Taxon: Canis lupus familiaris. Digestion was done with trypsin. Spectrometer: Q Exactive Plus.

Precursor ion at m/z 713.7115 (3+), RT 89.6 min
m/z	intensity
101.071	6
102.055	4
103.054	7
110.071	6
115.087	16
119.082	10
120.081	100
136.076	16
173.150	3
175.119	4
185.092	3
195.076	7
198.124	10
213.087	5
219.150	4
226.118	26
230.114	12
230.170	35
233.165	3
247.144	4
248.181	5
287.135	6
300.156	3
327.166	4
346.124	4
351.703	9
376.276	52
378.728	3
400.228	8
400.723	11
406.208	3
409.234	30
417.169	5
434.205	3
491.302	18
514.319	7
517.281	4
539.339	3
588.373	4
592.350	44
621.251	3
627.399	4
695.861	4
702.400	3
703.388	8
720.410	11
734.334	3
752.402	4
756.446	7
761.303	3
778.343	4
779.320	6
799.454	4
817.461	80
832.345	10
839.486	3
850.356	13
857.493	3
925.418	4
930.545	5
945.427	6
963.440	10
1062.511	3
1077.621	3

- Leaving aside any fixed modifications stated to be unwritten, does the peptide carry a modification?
  Yes, record a TMT 6/10/11-plex tag on K17.

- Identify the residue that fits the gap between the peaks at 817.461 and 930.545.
  The gap comes to 113.084. The residue that fits is leucine or isoleucine (L/I), residue mass 113.084.

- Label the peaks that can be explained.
  376.28 -> y1; 491.30 -> y2; 592.35 -> y3; 720.41 -> y4; 817.46 -> y5; 409.23 -> y5 2+; 930.55 -> y6; 1077.62 -> y7; 230.11 -> b2; 287.14 -> b3; 434.21 -> b4; 779.32 -> b7; 850.36 -> b8; 963.44 -> b9; 1062.51 -> b10; 702.40 -> y4-H2O; 703.39 -> y4-NH3; 351.70 -> y4-H2O 2+; 799.45 -> y5-H2O; 400.23 -> y5-H2O 2+; 400.72 -> y5-NH3 2+; 213.09 -> b2-NH3; 761.30 -> b7-H2O; 832.35 -> b8-H2O; 945.43 -> b9-H2O; 406.21 -> a4; 198.12 -> internal PQ-CO; 219.15 -> internal VF-CO; 226.12 -> internal PQ; 247.14 -> internal VF; 300.16 -> internal DAI; 327.17 -> internal PQT; 346.12 -> internal TED; 101.07 -> imm(Q); 102.06 -> imm(E); 120.08 -> imm(F); 230.17 -> whole tag

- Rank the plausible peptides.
  TQGFTEDAIVFLPQTDK[TMT6plex] 0.99

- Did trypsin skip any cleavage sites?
  Missed sites: 0.